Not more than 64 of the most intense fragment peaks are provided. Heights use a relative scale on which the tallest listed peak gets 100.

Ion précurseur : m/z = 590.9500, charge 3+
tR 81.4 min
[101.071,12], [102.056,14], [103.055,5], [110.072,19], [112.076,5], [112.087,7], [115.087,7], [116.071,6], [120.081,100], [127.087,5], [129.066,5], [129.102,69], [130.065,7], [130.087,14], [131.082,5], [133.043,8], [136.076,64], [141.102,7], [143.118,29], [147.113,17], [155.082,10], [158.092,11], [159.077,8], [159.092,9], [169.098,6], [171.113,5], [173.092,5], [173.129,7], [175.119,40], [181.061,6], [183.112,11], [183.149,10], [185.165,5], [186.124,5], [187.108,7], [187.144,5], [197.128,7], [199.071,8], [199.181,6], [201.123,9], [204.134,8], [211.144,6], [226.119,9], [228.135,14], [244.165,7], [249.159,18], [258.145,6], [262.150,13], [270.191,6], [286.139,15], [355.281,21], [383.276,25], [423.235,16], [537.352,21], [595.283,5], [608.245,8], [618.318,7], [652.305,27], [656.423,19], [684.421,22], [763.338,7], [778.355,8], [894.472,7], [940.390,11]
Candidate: RIIPGFM(ox)C(cam)QGGDFTR [99%]
Molecular formula: C76H119N23O22S2 | Intensity explained: 41% | Bond coverage: 9 of 14
Peak labels: 175.12 is y1, 423.24 is y3, 595.28 is y5, 652.31 is y6, 940.39 is y8, 270.19 is b2, 383.28 is b3, 537.35 is b5, 684.42 is b6, 158.09 is y1-17, 763.34 is y7-17, 127.09 is b2-17^2, 355.28 is a3, 656.42 is a6, 101.07 is imm(Q), 112.09 is imm(R-17), 120.08 is imm(F), 133.04 is imm(C(cam))

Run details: The sample derives from Homo sapiens. Sample conditions: strain: HUVEC (primary human umbilical vein endothelial cells); material: endothelial cells; extract: cytoplasmic protein fraction; treatment: untreated control; method: Q Exactive, data-dependent acquisition, label-free. The experiment used HCD for fragmentation.